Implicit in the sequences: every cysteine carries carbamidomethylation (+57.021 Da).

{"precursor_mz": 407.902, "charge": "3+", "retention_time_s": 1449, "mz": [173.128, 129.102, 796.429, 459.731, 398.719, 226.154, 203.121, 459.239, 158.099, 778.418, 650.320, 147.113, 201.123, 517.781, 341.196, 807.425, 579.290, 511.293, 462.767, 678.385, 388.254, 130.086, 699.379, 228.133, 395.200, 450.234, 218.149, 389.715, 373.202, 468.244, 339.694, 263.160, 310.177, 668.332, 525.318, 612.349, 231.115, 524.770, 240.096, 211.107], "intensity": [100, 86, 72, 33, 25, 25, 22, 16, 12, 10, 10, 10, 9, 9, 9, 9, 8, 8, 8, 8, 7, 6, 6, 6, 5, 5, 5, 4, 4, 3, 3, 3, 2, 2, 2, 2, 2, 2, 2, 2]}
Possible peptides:
1. SLPKPSSHGLAK	high
Elemental formula: C54H92N16O16
Cleavages seen: 9 of 11
Precursor neutral mass: 1220.684 Da
Stretches of unproven order: S1-L2, G9-L10
Peaks accounted for: 129.102: y1-18; 130.086: y1-17; 147.113: y1; 173.128: a2; 201.123: b2; 218.149: y2; 226.154: int. PK; 263.160: y5^2; 341.196: y10^3; 388.254: y4; 389.715: y8-18^2; 398.719: y8^2; 462.767: y9^2; 511.293: y10^2; 525.318: y5; 579.290: int. PSSHGL; 612.349: y6; 699.379: y7; 778.418: y8-18; 796.429: y8

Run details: Sample source (organism): Homo sapiens. Method used for fragmentation: HCD.